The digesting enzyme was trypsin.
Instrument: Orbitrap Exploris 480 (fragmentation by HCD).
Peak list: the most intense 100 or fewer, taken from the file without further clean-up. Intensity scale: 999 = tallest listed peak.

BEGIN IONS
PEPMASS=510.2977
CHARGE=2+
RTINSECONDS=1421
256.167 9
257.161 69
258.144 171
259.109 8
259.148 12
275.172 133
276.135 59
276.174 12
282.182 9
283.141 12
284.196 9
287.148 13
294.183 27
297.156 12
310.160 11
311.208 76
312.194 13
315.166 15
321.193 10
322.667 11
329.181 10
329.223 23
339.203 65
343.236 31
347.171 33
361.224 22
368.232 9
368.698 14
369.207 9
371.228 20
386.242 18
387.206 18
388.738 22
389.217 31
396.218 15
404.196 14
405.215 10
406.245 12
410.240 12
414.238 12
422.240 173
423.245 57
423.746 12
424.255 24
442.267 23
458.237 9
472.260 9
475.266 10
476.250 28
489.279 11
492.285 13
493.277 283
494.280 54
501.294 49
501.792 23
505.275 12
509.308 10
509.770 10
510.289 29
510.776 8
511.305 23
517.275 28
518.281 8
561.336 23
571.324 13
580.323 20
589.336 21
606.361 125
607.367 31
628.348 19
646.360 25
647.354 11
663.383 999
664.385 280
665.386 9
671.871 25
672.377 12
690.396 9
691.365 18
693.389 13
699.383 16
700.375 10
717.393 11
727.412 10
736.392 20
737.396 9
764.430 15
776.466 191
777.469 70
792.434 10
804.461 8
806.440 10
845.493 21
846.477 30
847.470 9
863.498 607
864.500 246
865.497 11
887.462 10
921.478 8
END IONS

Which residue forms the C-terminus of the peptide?
Residue: lysine (K).

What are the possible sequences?
GVSLGIAFQK
Certainty: near certain, 99%

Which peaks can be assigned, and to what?
y2 (275.172), y3 (422.240), y4 (493.277), y5 (606.361), y6 (663.383), y7 (776.466), y7(2+) (388.738), y8 (863.498), b5 (414.238), y2-H2O (257.161), y2-NH3 (258.144), y3-NH3 (405.215), y4-H2O (475.266), y4-NH3 (476.250), y5-NH3 (589.336), y6-NH3 (646.360), y8-H2O (845.493), y8-NH3 (846.477), b4-H2O (339.203), b8-H2O (727.412), a5 (386.242), precursor-H2O(2+) (501.294), int. FQ (276.135), int. LGI (284.196), int. AFQ (347.171), int. SLGI (371.228), int. GIAF (389.217), y2-NH3 13C (259.148), y2 13C (276.174), y3 13C (423.245), y4 13C (494.280), precursor-H2O(2+) 13C (501.792), y5 13C (607.367), y6 13C (664.385), y6 13C2 (665.386), y7 13C (777.469), y8 13C (864.500), y8 13C2 (865.497)

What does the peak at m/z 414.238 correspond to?
That peak, m/z 414.238, is b5: the first 5 residues (GVSLG), charge 1+.

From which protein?
TIGR00266 family protein (HNV28_21190, A0A7Y4IL45), residues 127 to 136.